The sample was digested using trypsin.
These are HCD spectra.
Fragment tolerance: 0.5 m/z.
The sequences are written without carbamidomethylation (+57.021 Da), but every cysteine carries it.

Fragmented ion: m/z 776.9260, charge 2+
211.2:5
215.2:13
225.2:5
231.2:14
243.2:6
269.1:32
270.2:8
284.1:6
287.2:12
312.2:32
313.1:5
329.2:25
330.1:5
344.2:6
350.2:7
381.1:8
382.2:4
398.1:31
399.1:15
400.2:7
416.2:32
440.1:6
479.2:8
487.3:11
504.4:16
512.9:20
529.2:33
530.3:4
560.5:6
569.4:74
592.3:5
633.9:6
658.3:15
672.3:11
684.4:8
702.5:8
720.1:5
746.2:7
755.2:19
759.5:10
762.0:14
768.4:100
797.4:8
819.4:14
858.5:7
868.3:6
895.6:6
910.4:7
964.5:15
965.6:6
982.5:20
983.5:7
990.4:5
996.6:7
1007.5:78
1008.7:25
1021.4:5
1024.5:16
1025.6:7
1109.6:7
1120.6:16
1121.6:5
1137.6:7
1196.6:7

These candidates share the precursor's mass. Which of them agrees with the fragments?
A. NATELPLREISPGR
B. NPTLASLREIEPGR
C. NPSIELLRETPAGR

NATELPLREISPGR, choice A. Per candidate, the matched b and y ions number 13 for A, 5 for B and 2 for C.

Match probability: 99%
Peak labels:
1007.5 y9-NH3 or b9-NH3
569.4 y10^2 or b10^2
529.2 b5 or y5
312.2 y3-NH3
416.2 y4
269.1 b3-H2O
398.1 b4-H2O
329.2 y3
512.9 y9^2 or b9^2
1120.6 b10-NH3 or y10-NH3
1024.5 b9 or y9
658.3 y6
287.2 b3
684.4 y12^2
797.4 y7-NH3
1196.6 a11
996.6 a9
1109.6 a10
910.4 y8-NH3
633.9 y11^2
720.1 y13^2